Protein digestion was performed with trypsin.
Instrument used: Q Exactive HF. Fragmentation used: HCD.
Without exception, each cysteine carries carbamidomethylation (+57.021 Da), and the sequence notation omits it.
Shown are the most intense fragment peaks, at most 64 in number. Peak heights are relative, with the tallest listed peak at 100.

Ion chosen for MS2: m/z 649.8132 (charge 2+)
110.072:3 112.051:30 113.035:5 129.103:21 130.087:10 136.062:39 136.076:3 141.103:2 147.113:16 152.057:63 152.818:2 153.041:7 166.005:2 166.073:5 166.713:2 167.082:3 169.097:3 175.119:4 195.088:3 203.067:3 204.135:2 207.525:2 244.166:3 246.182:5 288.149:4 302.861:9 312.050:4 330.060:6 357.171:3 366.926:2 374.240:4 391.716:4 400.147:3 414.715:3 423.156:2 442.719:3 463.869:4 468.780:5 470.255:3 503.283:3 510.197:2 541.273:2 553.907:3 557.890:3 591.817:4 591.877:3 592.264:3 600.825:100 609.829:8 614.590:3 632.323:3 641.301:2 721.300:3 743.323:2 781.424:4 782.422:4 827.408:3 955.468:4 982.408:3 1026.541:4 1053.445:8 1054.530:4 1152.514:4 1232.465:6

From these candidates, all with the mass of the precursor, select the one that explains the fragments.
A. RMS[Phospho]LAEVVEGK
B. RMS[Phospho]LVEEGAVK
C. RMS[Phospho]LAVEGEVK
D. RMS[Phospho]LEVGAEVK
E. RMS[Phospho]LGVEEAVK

Answer: B
The b and y ion matches total 4 for A, 9 for B, 5 for C, 6 for D and 6 for E.

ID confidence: 0.99
Annotated peaks:
129.10,y1-H2O
130.09,y1-NH3
147.11,y1
246.18,y2
288.15,b2
357.17,b3-H3PO4
374.24,y4
442.72,b8-H3PO4^2+
470.26,b4-H3PO4
503.28,y5
600.83,precursor-H3PO4^2+
632.32,y6
641.30,precursor-NH3^2+
827.41,b7-H3PO4
955.47,b9-H3PO4
982.41,b8
1053.45,b9
1054.53,b10-H3PO4
1152.51,b10